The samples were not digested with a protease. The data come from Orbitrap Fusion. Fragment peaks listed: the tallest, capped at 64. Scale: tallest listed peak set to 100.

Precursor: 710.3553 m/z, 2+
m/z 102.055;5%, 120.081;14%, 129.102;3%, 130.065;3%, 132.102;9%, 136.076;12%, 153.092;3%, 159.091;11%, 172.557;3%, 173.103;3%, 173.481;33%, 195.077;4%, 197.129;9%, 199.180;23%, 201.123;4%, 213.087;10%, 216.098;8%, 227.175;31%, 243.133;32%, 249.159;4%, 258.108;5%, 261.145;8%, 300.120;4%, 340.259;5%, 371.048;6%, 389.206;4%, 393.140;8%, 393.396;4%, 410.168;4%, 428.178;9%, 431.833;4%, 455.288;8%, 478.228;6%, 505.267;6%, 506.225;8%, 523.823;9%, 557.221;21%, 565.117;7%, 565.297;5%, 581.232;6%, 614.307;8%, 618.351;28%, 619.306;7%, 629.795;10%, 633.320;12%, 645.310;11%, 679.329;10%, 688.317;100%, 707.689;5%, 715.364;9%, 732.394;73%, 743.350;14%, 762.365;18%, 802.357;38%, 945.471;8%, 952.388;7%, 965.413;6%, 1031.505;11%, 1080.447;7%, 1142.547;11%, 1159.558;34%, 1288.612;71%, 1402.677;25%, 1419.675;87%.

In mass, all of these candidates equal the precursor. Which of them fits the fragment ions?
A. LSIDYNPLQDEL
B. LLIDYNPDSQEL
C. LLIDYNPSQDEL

The answer is LLIDYNPDSQEL, option B.

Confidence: 99%
Labelled peaks: y_6 = 688.317; b_6 = 732.394; b_11 = 1288.612; y_7 = 802.357; b_10 = 1159.558; y_2-H2O = 243.133; b_2 = 227.175; b_5 = 618.351; a_2 = 199.180; int PDSQE = 557.221; imm Y = 136.076; b_9 = 1031.505; b_10-NH3 = 1142.547; int PD = 213.087; y_1 = 132.102; int PDSQ = 428.178; b_6-NH3 = 715.364; int DYN = 393.140; b_4 = 455.288; int IDYN = 506.225; y_2 = 261.145; int SQ = 216.098; y_9 = 1080.447; int LIDY = 505.267; y_8 = 965.413; imm E = 102.055; b_3 = 340.259; int QE = 258.108; y_3 = 389.206; int PDS = 300.120